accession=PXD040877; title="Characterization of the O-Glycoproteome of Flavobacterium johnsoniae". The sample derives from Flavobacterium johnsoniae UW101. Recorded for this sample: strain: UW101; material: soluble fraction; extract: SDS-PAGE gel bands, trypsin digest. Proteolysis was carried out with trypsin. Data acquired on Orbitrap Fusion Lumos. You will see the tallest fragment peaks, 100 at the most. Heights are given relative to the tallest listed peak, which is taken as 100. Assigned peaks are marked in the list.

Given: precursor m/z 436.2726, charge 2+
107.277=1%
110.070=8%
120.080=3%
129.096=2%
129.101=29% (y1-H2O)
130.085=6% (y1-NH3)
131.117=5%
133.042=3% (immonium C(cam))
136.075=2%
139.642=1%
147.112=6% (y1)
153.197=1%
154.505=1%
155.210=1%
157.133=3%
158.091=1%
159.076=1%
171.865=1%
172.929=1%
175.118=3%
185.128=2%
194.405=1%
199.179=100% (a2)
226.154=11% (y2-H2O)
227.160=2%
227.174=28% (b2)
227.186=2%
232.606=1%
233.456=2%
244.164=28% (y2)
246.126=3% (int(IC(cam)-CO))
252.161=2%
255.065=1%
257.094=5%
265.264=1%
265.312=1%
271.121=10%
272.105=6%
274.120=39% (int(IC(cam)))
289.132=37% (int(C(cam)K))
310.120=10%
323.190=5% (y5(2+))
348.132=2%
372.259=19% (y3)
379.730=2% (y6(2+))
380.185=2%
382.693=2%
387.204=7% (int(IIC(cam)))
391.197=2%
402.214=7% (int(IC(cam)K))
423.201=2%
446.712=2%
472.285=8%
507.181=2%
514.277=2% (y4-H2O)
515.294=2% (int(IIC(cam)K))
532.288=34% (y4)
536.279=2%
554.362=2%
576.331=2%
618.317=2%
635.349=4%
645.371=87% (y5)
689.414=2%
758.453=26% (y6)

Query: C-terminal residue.
Lysine, written K.

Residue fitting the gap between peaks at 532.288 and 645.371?
Delta = 113.083; match: leucine or isoleucine (L/I) (residue mass 113.084).

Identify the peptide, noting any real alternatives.
- IIIC(cam)KPK | 0.99

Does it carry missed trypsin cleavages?
No missed cleavages.

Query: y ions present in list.
y1, y2, y3, y4, y5 and y6.